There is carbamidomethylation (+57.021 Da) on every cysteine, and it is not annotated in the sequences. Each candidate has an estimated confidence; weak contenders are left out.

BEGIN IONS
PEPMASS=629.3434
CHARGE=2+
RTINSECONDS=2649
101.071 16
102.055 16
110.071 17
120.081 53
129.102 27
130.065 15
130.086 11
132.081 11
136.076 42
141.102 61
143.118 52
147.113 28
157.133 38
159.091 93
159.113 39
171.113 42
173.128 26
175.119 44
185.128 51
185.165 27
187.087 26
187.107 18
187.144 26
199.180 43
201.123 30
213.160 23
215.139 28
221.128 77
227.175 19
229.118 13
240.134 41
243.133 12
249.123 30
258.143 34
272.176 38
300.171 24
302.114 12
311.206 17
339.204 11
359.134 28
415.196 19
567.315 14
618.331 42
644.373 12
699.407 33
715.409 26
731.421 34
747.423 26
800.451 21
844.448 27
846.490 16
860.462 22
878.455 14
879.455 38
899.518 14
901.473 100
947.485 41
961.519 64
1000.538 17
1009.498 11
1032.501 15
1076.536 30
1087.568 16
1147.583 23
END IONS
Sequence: GLSVGEAENLLR 0.99
PTMs: none; Formula: C53H92N16O19; Monoisotopic mass: 1256.6725 Da; Error: -0.2 ppm; Matched intensity: 23%; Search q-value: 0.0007; Order taken from the database: G1-L2, E8-L11
Identified fragments: 102.06 is immonium E; 143.12 is a2; 171.11 is b2; 175.12 is y1; 240.13 is b3-18; 258.14 is b3; 339.20 is b4-18; 644.37 is y5; 715.41 is y6; 844.45 is y7; 901.47 is y8; 1000.54 is y9; 1087.57 is y10

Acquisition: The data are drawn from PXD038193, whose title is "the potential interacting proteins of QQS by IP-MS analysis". The sample analysed here came from Arabidopsis thaliana. The sample: material: anthers; time: flower stage 12-15; genotype: QQS overexpression (35S:QQS-GFP); extract: anti-GFP immunoprecipitation. Digested with trypsin. These are HCD spectra acquired on LTQ.